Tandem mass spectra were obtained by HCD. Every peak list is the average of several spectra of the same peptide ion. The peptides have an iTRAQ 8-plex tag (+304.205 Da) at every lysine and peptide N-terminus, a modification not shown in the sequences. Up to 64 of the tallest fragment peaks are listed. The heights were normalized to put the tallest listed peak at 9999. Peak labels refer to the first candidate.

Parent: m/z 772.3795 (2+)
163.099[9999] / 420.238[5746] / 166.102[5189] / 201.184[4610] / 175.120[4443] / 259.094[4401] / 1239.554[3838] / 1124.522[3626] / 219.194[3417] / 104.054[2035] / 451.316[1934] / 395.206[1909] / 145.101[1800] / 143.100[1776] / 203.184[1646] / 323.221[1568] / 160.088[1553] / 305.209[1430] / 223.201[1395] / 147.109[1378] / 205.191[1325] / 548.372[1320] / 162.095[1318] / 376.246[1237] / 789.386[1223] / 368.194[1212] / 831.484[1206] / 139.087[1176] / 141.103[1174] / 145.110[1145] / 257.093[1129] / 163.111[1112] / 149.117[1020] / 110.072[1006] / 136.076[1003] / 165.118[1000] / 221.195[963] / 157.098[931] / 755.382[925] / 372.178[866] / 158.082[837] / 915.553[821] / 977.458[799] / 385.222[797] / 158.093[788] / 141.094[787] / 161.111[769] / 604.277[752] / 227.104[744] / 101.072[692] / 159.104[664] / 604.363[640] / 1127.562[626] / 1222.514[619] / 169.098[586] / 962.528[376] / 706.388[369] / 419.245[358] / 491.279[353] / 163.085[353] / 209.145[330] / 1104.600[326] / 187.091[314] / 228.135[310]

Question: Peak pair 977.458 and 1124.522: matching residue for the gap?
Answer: Here the gap is 147.064, a match for phenylalanine (F) with its residue mass of 147.068.

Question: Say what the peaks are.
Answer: {"y1 +R": 175.120, "y3 +GY": 395.206, "y7": 789.386, "y9 +GM": 977.458, "y10 +F": 1124.522, "b1 +N[Deamidated]": 420.238, "b4 +FGM": 755.382, "y1-NH3": 158.093, "y5-NH3": 604.277, "immonium M": 104.054, "immonium Y": 136.076, "tag ion": 305.209}

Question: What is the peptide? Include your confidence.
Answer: N[Deamidated]FGMPAPEGYR
Est. probability: 99%

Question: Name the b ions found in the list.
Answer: b1 and b4.

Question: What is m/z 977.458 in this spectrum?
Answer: Ion: y9. m/z: 977.458. Corresponds to the last 9 residues (GMPAPEGYR), charge 1+.

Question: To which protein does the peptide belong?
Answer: Acetyl-coenzyme A carboxylase carboxyl transferase subunit alpha (accA, P0ABD5), residues 131 to 141.

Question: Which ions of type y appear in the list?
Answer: y1, y3, y7, y9 and y10.